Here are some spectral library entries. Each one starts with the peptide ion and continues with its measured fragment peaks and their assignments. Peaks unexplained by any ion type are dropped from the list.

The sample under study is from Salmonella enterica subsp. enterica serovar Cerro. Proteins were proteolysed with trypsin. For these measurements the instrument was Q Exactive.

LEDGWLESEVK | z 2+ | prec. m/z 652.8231
102.055 17 imm E
129.102 32 y1-H2O
130.086 13 y1-NH3
147.113 26 y1
159.091 34 imm W
215.139 100 a2
217.082 10 int ES
243.133 46 b2
246.181 20 y2
358.160 9 b3
359.134 18 int DGW
462.255 27 y4
472.219 7 int DGWL
573.270 14 a5
591.298 21 y5
601.261 8 b5
704.381 38 y6
890.462 9 y7
947.481 18 y8
1062.505 38 y9
1191.544 9 y10
Match probability: 99%